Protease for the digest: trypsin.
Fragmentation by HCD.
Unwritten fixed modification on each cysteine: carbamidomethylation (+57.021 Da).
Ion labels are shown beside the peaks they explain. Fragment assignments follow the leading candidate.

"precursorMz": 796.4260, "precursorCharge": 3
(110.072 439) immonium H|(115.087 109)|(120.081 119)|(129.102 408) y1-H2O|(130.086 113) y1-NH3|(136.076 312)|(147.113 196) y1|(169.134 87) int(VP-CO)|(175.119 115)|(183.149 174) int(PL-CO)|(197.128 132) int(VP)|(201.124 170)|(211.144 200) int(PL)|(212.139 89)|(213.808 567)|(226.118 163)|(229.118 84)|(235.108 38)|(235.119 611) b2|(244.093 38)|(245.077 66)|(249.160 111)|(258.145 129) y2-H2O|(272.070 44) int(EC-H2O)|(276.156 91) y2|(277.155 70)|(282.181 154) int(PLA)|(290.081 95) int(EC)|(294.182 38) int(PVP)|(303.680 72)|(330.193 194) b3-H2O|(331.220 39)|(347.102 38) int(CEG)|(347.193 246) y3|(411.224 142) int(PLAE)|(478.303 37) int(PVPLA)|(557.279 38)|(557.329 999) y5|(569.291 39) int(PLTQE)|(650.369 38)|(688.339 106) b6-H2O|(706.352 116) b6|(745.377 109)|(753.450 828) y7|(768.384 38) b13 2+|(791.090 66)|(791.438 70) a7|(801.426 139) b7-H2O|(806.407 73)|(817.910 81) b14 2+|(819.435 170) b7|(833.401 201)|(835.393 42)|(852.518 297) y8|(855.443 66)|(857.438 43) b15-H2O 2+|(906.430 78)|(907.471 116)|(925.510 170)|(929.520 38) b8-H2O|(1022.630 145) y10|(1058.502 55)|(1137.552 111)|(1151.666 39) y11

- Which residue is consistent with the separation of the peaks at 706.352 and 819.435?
  They sit 113.083 apart, and that matches leucine or isoleucine (L/I) (residue mass 113.084).

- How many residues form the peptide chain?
  Its length is 21 residues.

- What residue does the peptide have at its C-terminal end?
  Lysine (K).

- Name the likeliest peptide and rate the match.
    HPLTQELKECEGIVPVPLAEK [0.99]